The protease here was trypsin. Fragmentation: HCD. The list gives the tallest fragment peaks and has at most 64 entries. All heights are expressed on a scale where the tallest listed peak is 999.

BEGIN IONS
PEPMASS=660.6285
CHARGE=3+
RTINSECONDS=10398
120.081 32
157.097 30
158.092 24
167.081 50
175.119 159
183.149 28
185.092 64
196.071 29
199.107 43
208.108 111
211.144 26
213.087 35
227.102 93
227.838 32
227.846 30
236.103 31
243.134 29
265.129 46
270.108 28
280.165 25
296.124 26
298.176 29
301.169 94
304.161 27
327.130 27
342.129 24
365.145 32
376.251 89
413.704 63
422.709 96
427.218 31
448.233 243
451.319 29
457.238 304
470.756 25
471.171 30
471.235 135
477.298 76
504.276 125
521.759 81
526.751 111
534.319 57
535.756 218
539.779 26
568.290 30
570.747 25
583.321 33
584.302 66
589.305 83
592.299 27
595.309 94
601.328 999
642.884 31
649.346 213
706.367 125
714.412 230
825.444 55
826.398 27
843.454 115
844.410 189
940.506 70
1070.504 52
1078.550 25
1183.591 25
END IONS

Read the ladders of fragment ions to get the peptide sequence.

Neutral mass 1978.864 Da (precursor m/z 660.6285, 3+).

Reading from the C-terminal end, the y series starts at water plus a proton (19.018):
y1 175.119: +156.101 = R
y2 304.161: +129.042 = E
y4 504.276: +200.115 = a mass that would fit L/I + S, or T + V
y5 601.328: +97.052 = P
y6 714.412: +113.084 = L/I
y7 843.454: +129.042 = E
y8 940.506: +97.052 = P
Mass difference, last y ion to MH+: 1039.36 = a gap (residues unknown)

b fragments, read from the N-terminus, starting with one proton (1.007):
b1 376.251: +375.244 = A with the terminal +304.21
b2 477.298: +101.047 = T
b3 534.319: +57.021 = G
b4 649.346: +115.027 = D
b5 706.367: +57.021 = G

Joining the ladders at b 706.367 and y 940.506: 334.01 = a gap (residues unknown)

These singly charged ions give only part of the sequence: (+304.21)-ATGDG<gap 334.01>PELP<gap 200.115>ER. L is written for L/I.

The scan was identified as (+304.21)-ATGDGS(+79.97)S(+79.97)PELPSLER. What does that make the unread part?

S(+79.97)S(+79.97) weighs 333.997, for the gap of 334.01.
SL weighs 200.116, for the gap of 200.115.
Whole peptide: calculated 1978.861 Da, measured 1978.864.

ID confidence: confident, 99%
Fragment annotation: 157.097 [int. PS-CO]; 158.092 [y1-NH3]; 167.081 [int. PS-H2O]; 175.119 [y1]; 183.149 [int. LP-CO]; 185.092 [int. PS]; 199.107 [int. PE-CO]; 211.144 [int. LP]; 227.102 [int. PE]; 243.134 [int. EL]; 280.165 [int. LPS-H2O]; 298.176 [int. LPS]; 301.169 [y5^2+]; 304.161 [y2]; 376.251 [b1]; 427.218 [int. ELPS]; 470.756 [y8^2+]; 477.298 [b2]; 504.276 [y4]; 534.319 [b3]; 583.321 [y5-H2O]; 584.302 [y5-NH3]; 601.328 [y5]; 649.346 [b4]; 706.367 [b5]; 714.412 [y6]; 825.444 [y7-H2O]; 843.454 [y7]; 940.506 [y8]